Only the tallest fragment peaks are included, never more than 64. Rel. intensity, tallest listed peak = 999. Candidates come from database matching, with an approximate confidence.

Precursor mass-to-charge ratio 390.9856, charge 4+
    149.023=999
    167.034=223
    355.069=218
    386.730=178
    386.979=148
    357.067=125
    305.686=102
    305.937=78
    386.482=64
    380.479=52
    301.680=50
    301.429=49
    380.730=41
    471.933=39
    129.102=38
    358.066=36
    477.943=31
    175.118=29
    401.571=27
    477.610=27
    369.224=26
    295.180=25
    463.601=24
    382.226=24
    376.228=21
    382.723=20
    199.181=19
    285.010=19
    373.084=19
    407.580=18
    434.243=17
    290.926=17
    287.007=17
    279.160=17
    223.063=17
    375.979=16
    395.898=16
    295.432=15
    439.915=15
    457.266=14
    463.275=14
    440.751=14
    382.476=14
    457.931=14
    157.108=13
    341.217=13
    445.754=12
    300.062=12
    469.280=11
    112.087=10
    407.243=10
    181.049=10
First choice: IIDRRPERRPPR
Certainty: good, 90%
Lower-ranked matches: none found
Modifications: none; Precursor error: +0.8 ppm; Share of listed intensity explained: 24%; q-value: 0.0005; Organism: Homo sapiens; Neutral mass: 1559.913 Da
Peak labels: 112.087 is imm. R-NH3, 157.108 is y1-H2O+, 175.118 is y1+, 199.181 is a2+, 305.686 is y9++++, 305.937 is y9++++ isotope, 341.217 is y5++, 369.224 is y3+, 376.228 is b6++, 386.482 is prec-H2O++++, 386.730 is prec-NH3++++, 386.979 is prec-NH3++++ isotope, 407.243 is y9+++, 440.751 is b7++, 445.754 is y7-NH3++

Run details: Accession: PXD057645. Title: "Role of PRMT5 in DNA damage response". Sampled organism(s): Homo sapiens. Conditions of this sample: treatment: untreated. Protease used: trypsin. Acquisition details: instrument Orbitrap Exploris 240, fragmentation HCD.